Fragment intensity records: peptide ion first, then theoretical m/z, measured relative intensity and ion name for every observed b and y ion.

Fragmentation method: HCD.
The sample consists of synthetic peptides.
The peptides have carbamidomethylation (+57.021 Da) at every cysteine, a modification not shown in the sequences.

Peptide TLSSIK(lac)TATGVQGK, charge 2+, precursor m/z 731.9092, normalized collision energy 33
peak 147.113 / 36 <y1>
peak 204.134 / 40 <y2>
peak 215.139 / 63 <b2>
peak 302.171 / 19 <b3>
peak 332.193 / 29 <y3>
peak 389.203 / 8 <b4>
peak 402.229 / 4 <b7++>
peak 431.261 / 7 <y4>
peak 481.269 / 6 <y9++>
peak 488.271 / 21 <b9++>
peak 488.283 / 21 <y5>
peak 537.811 / 6 <y10++>
peak 589.330 / 32 <y6>
peak 660.367 / 40 <y7>
peak 761.415 / 94 <y8>
peak 803.451 / 4 <b7>
peak 961.531 / 100 <y9>
peak 975.536 / 3 <b9>
peak 1074.615 / 22 <y10>
peak 1161.647 / 23 <y11>
peak 1248.679 / 49 <y12>

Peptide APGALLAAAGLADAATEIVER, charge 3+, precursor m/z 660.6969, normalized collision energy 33
peak 169.097 / 3 <b2>
peak 175.119 / 28 <y1>
peak 226.119 / 14 <b3>
peak 258.661 / 1 <y4++>
peak 297.156 / 8 <b4>
peak 304.162 / 17 <y2>
peak 373.706 / 1 <y6++>
peak 403.230 / 29 <y3>
peak 410.240 / 13 <b5>
peak 516.314 / 51 <y4>
peak 523.324 / 28 <b6>
peak 594.361 / 32 <b7>
peak 645.357 / 45 <y5>
peak 665.398 / 41 <b8>
peak 729.383 / 2 <y15++>
peak 736.435 / 22 <b9>
peak 746.404 / 100 <y6>
peak 793.457 / 100 <b10>
peak 817.441 / 79 <y7>
peak 888.479 / 39 <y8>
peak 906.541 / 27 <b11>
peak 977.578 / 6 <b12>
peak 1003.505 / 65 <y9>
peak 1074.543 / 35 <y10>
peak 1092.605 / 17 <b13>
peak 1163.642 / 2 <b14>
peak 1187.627 / 1 <y11>
peak 1244.648 / 3 <y12>
peak 1315.685 / 1 <y13>

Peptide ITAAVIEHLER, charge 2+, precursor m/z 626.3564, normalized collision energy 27
peak 175.119 / 11 <y1>
peak 215.139 / 26 <b2>
peak 286.176 / 11 <b3>
peak 304.162 / 11 <y2>
peak 357.213 / 37 <b4>
peak 417.246 / 11 <y3>
peak 448.253 / 11 <y7++>
peak 456.282 / 26 <b5>
peak 483.772 / 26 <y8++>
peak 519.291 / 79 <y9++>
peak 554.305 / 32 <y4>
peak 569.814 / 68 <y10++>
peak 683.347 / 53 <y5>
peak 796.431 / 100 <y6>
peak 895.500 / 58 <y7>
peak 966.537 / 32 <y8>
peak 1037.574 / 58 <y9>
peak 1138.621 / 11 <y10>

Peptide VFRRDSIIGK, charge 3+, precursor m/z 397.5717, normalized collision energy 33
peak 147.113 / 29 <y1>
peak 204.134 / 31 <y2>
peak 247.144 / 2 <b2>
peak 280.177 / 5 <b4++>
peak 317.218 / 7 <y3>
peak 337.690 / 82 <b5++>
peak 381.206 / 100 <b6++>
peak 403.245 / 4 <b3>
peak 437.748 / 61 <b7++>
peak 494.290 / 22 <b8++>
peak 517.334 / 6 <y5>
peak 522.801 / 33 <b9++>
peak 761.405 / 3 <b6>
peak 874.489 / 6 <b7>

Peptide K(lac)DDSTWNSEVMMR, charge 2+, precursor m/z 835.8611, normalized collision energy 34
peak 175.119 / 100 <y1>
peak 306.159 / 17 <y2>
peak 316.150 / 54 <b2>
peak 431.177 / 36 <b3>
peak 437.200 / 28 <y3>
peak 536.268 / 29 <y4>
peak 665.311 / 11 <y5>
peak 752.343 / 50 <y6>
peak 866.386 / 60 <y7>
peak 1052.465 / 81 <y8>
peak 1153.513 / 45 <y9>
peak 1240.545 / 43 <y10>
peak 1355.572 / 49 <y11>
peak 1470.599 / 46 <y12>

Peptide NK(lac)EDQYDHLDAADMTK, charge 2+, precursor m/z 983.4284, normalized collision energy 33
peak 147.113 / 28 <y1>
peak 248.160 / 44 <y2>
peak 315.166 / 100 <b2>
peak 379.201 / 31 <y3>
peak 444.209 / 15 <b3>
peak 494.228 / 18 <y4>
peak 559.236 / 17 <b4>
peak 565.265 / 14 <y5>
peak 636.302 / 39 <y6>
peak 751.329 / 26 <y7>
peak 864.413 / 20 <y8>
peak 926.407 / 14 <y15++>
peak 1001.472 / 30 <y9>
peak 1102.444 / 14 <b8>
peak 1116.499 / 22 <y10>
peak 1279.562 / 14 <y11>
peak 1330.555 / 15 <b10>
peak 1472.629 / 11 <b12>
peak 1522.648 / 12 <y13>
peak 1587.656 / 17 <b13>
peak 1651.690 / 11 <y14>

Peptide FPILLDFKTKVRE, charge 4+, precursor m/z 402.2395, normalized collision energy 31
peak 148.060 / 4 <y1>
peak 245.128 / 29 <b2>
peak 254.161 / 2 <y6+++>
peak 303.184 / 85 <y7+++>
peak 304.162 / 11 <y2>
peak 316.690 / 9 <y5++>
peak 358.213 / 35 <b3>
peak 380.737 / 43 <y6++>
peak 403.230 / 50 <y3>
peak 416.915 / 4 <y10+++>
peak 454.272 / 95 <y7++>
peak 471.297 / 31 <b4>
peak 486.966 / 18 <b12+++>
peak 511.785 / 100 <y8++>
peak 531.325 / 29 <y4>
peak 568.327 / 70 <y9++>
peak 624.869 / 80 <y10++>
peak 632.373 / 99 <y5>
peak 681.411 / 30 <y11++>
peak 760.468 / 23 <y6>
peak 907.536 / 9 <y7>
peak 1022.563 / 12 <y8>
peak 1135.647 / 4 <y9>

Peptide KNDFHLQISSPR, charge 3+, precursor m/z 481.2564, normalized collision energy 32
peak 175.119 / 6 <y1>
peak 243.145 / 2 <b2>
peak 272.172 / 14 <y2>
peak 321.653 / 28 <b5++>
peak 344.193 / 1 <y6++>
peak 358.172 / 8 <b3>
peak 359.204 / 14 <y3>
peak 378.195 / 10 <b6++>
peak 400.735 / 1 <y7++>
peak 442.225 / 22 <b7++>
peak 446.236 / 87 <y4>
peak 469.264 / 32 <y8++>
peak 498.767 / 2 <b8++>
peak 505.241 / 10 <b4>
peak 542.799 / 23 <y9++>
peak 559.320 / 98 <y5>
peak 600.312 / 15 <y10++>
peak 642.299 / 47 <b5>
peak 657.333 / 53 <y11++>
peak 687.378 / 100 <y6>
peak 755.383 / 16 <b6>
peak 800.462 / 53 <y7>
peak 883.442 / 3 <b7>
peak 937.521 / 12 <y8>
peak 1084.590 / 2 <y9>